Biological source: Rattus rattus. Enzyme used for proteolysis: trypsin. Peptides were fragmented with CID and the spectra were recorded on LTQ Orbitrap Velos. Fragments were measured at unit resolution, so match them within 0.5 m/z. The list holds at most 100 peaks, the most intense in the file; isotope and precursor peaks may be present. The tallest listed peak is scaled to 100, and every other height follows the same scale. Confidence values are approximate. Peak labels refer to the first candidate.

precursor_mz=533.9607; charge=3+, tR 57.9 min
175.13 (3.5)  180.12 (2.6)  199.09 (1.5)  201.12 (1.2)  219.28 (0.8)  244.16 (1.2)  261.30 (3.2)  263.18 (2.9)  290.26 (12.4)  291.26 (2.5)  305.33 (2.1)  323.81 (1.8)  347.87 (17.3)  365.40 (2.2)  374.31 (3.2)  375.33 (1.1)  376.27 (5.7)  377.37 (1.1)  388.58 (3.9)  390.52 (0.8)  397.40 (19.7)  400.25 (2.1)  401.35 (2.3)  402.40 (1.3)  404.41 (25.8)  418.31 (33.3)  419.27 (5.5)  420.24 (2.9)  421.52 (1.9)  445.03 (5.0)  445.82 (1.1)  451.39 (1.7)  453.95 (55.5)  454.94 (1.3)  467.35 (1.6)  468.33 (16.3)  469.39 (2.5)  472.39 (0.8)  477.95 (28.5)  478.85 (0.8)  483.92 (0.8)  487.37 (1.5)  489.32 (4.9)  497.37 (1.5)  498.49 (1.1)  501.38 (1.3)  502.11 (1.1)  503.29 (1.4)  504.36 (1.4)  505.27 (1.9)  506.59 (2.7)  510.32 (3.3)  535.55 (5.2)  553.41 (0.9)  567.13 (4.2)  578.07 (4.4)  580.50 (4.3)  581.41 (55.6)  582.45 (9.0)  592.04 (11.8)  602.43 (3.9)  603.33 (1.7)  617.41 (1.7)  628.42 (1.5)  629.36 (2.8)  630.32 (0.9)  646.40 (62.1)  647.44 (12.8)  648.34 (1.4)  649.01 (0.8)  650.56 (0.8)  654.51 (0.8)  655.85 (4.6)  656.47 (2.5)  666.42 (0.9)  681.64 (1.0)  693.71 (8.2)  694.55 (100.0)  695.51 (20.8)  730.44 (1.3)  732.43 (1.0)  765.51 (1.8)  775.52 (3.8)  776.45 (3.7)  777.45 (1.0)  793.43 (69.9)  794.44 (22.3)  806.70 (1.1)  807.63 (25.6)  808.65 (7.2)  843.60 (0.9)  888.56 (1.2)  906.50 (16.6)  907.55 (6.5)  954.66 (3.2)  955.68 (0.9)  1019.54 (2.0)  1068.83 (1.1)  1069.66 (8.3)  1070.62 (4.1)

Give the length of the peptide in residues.
Its length is 10 residues.

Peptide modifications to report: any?
Yes. Modification list: an iTRAQ 8-plex tag on the N-terminus and oxidation on M5.

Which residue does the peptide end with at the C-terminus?
R = arginine.

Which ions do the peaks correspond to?
- 175.13: y1
- 290.26: y2
- 347.87: b3^2
- 397.40: y6^2
- 400.25: y3-H2O
- 401.35: y3-NH3
- 404.41: b4^2
- 418.31: y3
- 419.27: y3+i
- 453.95: y7^2
- 468.33: b1
- 469.39: b1+i
- 477.95: b5^2
- 510.32: y8^2
- 567.13: y9^2
- 581.41: b2
- 582.45: b2+i
- 592.04: b7^2
- 629.36: y5-NH3
- 630.32: y5-NH3+i
- 646.40: y5
- 647.44: y5+i
- 694.55: b3
- 695.51: b3+i
- 793.43: y6
- 794.44: y6+i
- 807.63: b4
- 808.65: b4+i
- 906.50: y7
- 907.55: y7+i
- 954.66: b5
- 955.68: b5+i
- 1019.54: y8
- 1069.66: b6
- 1070.62: b6+i

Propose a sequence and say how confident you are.
[+304.2054]-YLLLM[+15.9949]DLQDR, firm